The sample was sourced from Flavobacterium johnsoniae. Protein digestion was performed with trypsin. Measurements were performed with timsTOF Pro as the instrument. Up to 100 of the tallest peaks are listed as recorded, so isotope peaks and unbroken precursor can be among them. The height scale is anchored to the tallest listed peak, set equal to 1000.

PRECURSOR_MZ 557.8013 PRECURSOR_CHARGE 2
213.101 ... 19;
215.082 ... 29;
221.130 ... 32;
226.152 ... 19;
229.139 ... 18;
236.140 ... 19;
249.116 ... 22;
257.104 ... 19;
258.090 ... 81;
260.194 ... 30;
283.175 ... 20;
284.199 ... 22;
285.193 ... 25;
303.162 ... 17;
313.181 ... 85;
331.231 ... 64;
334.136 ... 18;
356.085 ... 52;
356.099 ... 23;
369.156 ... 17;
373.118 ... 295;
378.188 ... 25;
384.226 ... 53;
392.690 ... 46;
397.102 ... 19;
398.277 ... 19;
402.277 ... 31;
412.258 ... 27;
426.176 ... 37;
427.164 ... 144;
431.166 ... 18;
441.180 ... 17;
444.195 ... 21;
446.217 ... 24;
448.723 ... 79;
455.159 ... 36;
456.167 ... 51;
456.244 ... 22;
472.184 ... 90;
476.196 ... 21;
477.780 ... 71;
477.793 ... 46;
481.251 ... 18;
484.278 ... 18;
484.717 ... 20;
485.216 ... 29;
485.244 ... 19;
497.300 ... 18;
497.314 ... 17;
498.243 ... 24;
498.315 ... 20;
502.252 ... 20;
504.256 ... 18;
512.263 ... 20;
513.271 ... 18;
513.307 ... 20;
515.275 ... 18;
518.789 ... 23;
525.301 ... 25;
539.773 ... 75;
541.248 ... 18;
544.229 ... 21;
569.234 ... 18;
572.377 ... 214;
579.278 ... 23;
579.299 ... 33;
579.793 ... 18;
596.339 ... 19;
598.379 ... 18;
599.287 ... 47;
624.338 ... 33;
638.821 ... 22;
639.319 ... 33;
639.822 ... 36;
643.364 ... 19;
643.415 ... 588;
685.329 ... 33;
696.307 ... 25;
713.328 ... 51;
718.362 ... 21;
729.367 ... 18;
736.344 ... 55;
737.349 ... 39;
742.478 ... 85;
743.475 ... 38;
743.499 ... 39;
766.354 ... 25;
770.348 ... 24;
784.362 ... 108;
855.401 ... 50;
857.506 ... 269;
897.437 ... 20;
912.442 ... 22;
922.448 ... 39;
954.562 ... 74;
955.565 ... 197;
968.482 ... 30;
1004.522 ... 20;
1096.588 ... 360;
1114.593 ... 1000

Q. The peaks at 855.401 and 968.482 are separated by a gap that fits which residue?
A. Between the peaks lies a gap of 113.081, matching leucine or isoleucine (L/I), for which the residue mass is 113.084.

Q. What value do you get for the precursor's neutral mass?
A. Using (m/z − 1.00728) × 2, the mass is 1113.588 Da.

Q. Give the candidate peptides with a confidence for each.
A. C[Carbamidomethyl]PDVAGLAALK
Chance of being right: 99%

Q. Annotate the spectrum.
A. {"258.090": "b2", "260.194": "y2", "331.231": "y3", "373.118": "b3", "402.277": "y4", "472.184": "b4", "477.780": "y10++", "572.377": "y6", "643.415": "y7", "685.329": "a7", "713.328": "b7", "742.478": "y8", "743.475": "y8 13C", "766.354": "b8-H2O", "784.362": "b8", "855.401": "b9", "857.506": "y9", "954.562": "y10", "968.482": "b10", "1114.593": "prec"}

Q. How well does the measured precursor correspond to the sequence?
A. The calculated m/z comes out at 557.7999, for an error of +2.5 ppm.